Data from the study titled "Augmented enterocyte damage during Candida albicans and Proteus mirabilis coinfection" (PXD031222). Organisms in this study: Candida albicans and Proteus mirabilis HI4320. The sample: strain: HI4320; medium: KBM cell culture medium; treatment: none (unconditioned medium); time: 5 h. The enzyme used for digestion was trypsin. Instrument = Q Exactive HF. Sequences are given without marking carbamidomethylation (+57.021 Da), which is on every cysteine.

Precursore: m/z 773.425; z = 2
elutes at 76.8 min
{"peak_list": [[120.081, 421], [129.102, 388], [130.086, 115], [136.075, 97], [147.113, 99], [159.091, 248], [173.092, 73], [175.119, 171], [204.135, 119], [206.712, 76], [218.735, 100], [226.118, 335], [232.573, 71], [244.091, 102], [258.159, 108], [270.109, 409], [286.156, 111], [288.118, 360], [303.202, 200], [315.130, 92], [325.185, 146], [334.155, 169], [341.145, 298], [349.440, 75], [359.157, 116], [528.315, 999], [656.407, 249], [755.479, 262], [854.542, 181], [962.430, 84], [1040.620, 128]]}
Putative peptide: ADTAFWVVKPQVGK 0.99
PTMs: none | Monoisotopic mass: 1544.8351 Da | Share of listed intensity explained: 86% | Observed mass: 1544.835 Da | Order not shown by the fragments: A1-T3, P10-Q11
Fragment annotation:
immonium F 120.081
y1-H2O+ 129.102
y1-NH3+ 130.086
y1+ 147.113
immonium W 159.091
internal TA 173.092
y2+ 204.135
internal PQ 226.118
internal WV-CO 258.159
b3-H2O+ 270.109
internal WV 286.156
b3+ 288.118
y3+ 303.202
internal PQV 325.185
internal FW 334.155
b4-H2O+ 341.145
b4+ 359.157
y5+ 528.315
y6+ 656.407
y7+ 755.479
y8+ 854.542
y9+ 1040.620